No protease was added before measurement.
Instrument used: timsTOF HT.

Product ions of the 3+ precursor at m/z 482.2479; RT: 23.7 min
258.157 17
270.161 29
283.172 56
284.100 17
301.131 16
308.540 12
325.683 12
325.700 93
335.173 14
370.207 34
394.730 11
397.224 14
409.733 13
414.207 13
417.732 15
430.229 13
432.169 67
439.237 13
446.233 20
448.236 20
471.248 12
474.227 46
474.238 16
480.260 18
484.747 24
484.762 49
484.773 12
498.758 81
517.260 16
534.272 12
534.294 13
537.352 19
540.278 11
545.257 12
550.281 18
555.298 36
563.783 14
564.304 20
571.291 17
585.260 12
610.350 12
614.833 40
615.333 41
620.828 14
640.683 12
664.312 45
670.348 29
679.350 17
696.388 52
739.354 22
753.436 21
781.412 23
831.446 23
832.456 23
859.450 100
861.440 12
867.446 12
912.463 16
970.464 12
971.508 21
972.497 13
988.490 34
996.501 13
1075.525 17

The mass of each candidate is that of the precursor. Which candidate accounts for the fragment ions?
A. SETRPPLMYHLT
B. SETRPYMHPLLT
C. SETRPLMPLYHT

Candidate A, SETRPPLMYHLT.

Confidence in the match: 0.99
Peak annotations: y3 370.207 | internal MYH 432.169 | internal PPLM 439.237 | a4 446.233 | b4 474.227 | internal LMYH 545.257 | y9-H2O++ 555.298 | y9++ 564.304 | b5 571.291 | y10++ 614.833 | y10++ isotope 615.333 | y5 664.312 | y11-H2O++ 670.348 | y11++ 679.350 | internal PPLMYH 739.354 | b7 781.412 | b8 912.463 | y8 971.508 | b9 1075.525